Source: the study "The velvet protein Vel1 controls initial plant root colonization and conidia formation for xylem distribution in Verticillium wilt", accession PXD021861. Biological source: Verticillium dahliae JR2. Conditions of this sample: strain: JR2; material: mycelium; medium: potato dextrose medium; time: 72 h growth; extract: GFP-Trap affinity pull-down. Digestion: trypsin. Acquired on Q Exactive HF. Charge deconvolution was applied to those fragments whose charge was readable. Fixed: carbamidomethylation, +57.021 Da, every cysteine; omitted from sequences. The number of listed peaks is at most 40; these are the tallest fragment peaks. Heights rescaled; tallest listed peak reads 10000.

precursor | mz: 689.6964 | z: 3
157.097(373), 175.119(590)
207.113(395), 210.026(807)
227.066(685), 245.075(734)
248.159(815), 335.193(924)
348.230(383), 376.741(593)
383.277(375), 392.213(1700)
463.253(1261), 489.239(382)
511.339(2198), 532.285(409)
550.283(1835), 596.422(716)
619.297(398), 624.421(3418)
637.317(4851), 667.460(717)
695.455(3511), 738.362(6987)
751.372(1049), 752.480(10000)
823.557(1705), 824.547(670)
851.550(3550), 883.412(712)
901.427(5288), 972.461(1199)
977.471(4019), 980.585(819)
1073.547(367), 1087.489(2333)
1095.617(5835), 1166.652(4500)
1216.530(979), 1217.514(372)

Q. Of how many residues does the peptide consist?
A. 20 residues long.

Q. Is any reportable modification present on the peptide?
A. No, none to report.

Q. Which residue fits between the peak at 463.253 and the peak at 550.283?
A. The gap is 87.030, which matches serine (S), residue mass 87.032.

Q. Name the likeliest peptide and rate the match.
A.
  RLLQLAGVEDAYTSSAGSTK: firm

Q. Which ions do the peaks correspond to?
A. {"b7+": 752.48, "y8+": 738.36, "b10+": 1095.62, "y9+": 901.43, "y7+": 637.32, "b11+": 1166.65, "b8+": 851.55, "b6+": 695.46, "b5+": 624.42, "y11+": 1087.49, "b4+": 511.34, "y6+": 550.28, "y4+": 392.21, "y5+": 463.25, "y10+": 972.46, "y12+": 1216.53, "y3+": 335.19, "b9+": 980.59, "y2+": 248.16, "int. ED": 245.08, "a6+": 667.46, "a5+": 596.42, "y9-H2O+": 883.41, "int. ED-H2O": 227.07, "b7++": 376.74, "y7-H2O+": 619.30, "b6++": 348.23, "b3+": 383.28, "int. GV": 157.10}

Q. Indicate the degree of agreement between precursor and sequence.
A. The deviation from the calculated m/z of 689.6954 is +1.4 ppm.

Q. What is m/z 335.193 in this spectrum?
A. The peak at m/z 335.193 is assigned to y3+, which represents the last 3 residues (STK), charge 1+.